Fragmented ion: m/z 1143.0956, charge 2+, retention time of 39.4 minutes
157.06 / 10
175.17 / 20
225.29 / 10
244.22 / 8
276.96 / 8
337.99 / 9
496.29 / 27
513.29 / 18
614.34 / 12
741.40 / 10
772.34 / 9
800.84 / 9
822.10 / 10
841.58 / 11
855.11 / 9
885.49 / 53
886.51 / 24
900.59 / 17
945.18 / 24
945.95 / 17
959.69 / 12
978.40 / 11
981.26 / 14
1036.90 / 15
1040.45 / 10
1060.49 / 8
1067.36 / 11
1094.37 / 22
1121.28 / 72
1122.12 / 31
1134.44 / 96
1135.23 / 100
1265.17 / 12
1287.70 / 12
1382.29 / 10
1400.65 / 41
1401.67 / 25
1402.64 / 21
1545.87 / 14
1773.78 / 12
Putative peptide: VNRNQESAVLSSDVATTPLQR
ID confidence: fairly high, 90%
Theoretical neutral mass: 2284.1771 Da; Intensity explained: 40%; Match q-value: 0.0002; Protein: Eukaryotic translation initiation factor 4E nuclear import factor 1 S homeolog isoform X1 (eif4enif1.S, A0A8J1LRY4); Organism: Xenopus laevis; Order not fixed by the main ion series: V1-E6, S7-V9, L10-D13, V14-T16, P18-Q20
Interpreted peaks: 157.06 y1-H2O+; 175.17 y1+; 496.29 y4-NH3+; 513.29 y4+; 614.34 y5+; 741.40 b6+; 885.49 y8+; 886.51 y8+ isotope; 1134.44 precursor-H2O++; 1287.70 y12+; 1400.65 b13+; 1401.67 b13+ isotope

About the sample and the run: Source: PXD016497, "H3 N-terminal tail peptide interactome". Taxonomy: Xenopus laevis. Sample conditions: material: egg extract; extract: biotinylated H3.3 N-terminal tail peptide pull-down, streptavidin beads. The digest was prepared with trypsin. Measured on Orbitrap Fusion (HCD). Fragment m/z values are accurate only to about 0.5.